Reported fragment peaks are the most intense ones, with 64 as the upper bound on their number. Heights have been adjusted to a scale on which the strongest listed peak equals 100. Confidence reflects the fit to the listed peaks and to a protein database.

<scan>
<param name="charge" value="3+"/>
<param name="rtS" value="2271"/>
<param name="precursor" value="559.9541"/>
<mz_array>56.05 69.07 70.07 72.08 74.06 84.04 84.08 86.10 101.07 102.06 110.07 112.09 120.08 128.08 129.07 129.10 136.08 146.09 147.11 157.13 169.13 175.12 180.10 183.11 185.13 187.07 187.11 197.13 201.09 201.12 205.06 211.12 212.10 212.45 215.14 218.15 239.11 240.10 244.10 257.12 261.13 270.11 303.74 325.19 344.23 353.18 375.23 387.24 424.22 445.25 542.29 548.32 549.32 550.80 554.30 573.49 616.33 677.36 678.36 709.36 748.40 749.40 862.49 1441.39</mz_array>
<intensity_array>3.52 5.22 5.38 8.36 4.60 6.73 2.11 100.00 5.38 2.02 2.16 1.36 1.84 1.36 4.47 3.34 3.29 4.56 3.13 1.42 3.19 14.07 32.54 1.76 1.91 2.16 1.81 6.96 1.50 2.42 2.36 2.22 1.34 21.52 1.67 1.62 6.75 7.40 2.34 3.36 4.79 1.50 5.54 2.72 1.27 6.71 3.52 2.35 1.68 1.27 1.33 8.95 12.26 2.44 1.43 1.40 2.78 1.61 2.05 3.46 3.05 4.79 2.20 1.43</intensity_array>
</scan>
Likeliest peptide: IM(ox)GEITEDRLETVR
Conf.: probable, 90%
Calculated mass: 1676.8403 Da; Backbone bonds with an ion: 5 of 13; Protein: GMP synthase [glutamine-hydrolyzing] (guaA, A0ABN9YSB5); Position in protein: 400-413
Ion assignments:
* 86.10 = Imm-L/I
* 175.12 = y1
* 72.08 = Imm-V
* 197.13 = b2-64
* 84.04 = Imm-E-18
* 261.13 = b2
* 74.06 = Imm-T
* 375.23 = y3
* 709.36 = y12^2
* 616.33 = y10^2
* 387.24 = y6^2
* 102.06 = Imm-E
* 112.09 = Imm-R-17

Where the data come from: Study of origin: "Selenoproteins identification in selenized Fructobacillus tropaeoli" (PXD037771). Sample species: Fructobacillus tropaeoli. Sample conditions: strain: CRL 2034; material: cell-free extract; medium: MRSf; time: 24 h growth; extract: size-exclusion chromatography selenium peak fraction, trypsin digest. Protein digestion was performed with trypsin. Instrument used: Q Exactive HF. Fragmentation used: HCD.